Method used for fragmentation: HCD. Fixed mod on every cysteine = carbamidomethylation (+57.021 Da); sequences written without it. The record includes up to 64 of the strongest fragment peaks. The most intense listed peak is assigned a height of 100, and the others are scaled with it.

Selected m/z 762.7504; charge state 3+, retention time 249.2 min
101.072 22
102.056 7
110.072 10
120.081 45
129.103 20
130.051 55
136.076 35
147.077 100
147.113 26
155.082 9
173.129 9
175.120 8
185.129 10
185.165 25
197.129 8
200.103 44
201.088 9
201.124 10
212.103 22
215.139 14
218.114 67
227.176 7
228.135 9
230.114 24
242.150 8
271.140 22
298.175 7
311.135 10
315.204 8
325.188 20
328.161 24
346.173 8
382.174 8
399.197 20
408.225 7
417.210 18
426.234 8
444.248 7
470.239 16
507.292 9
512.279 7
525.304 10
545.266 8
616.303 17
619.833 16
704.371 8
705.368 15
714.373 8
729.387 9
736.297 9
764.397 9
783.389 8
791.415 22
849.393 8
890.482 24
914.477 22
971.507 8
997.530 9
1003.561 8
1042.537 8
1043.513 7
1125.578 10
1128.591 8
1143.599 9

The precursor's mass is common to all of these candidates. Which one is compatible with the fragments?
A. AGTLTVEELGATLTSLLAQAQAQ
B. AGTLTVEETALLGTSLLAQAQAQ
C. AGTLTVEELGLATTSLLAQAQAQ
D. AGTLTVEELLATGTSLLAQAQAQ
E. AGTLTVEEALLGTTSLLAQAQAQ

Candidate A. b and y ions with a match: 13 for A, 9 for B, 11 for C, 10 for D and 9 for E.

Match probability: 99%
What each peak is: 147.077 is y1, 218.114 is y2, 130.051 is y1-NH3, 200.103 is y2-H2O, 230.114 is b3, 328.161 is y3-H2O, 271.140 is int(AQA), 101.072 is a2, 914.477 is b9, 212.103 is b3-H2O, 399.197 is y4-H2O, 325.188 is b4-H2O, 417.210 is y4, 616.303 is y6, 215.139 is int(TL), 185.129 is int(LA), 525.304 is b6-H2O, 201.124 is int(TV), 1125.578 is b12-H2O, 1143.599 is b12, 729.387 is y7, 201.088 is y2-NH3, 173.129 is int(TV-CO), 1042.537 is b11, 242.150 is int(LGA), 783.389 is b8-H2O, 545.266 is y5, 426.234 is b5-H2O, 346.173 is y3, 197.129 is int(TL-H2O), 971.507 is b10, 444.248 is b5, 227.176 is int(LL), 102.056 is E immonium